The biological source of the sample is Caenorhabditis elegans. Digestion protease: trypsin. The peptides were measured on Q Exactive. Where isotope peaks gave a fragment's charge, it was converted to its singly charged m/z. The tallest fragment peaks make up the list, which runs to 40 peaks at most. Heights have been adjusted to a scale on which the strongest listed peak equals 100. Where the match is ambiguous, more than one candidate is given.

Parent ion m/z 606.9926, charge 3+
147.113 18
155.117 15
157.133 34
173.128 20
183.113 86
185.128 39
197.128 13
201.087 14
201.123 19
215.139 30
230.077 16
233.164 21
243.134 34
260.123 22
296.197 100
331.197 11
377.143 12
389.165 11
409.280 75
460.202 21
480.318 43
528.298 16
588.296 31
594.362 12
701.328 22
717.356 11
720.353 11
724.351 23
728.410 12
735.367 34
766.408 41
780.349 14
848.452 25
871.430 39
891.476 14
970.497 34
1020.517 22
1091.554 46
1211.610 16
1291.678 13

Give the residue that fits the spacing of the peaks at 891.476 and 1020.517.
That is a gap of 129.041, so it matches glutamate (E) (residue mass 129.043).

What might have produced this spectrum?
1) IALTESIAEYTVHMIK	high, 99%

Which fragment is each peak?
m/z 147.113: y1
m/z 891.476: y7
m/z 1020.517: y8
m/z 185.128: b2
m/z 528.298: b5
m/z 1091.554: b10
m/z 1291.678: b12
m/z 157.133: a2

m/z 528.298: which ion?
mz=528.298; ion=b5; description=the first 5 residues (IALTE), charge 1+

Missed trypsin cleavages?
No site was missed.

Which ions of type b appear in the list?
b2, b5, b10 and b12.

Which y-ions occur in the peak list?
y1, y7 and y8.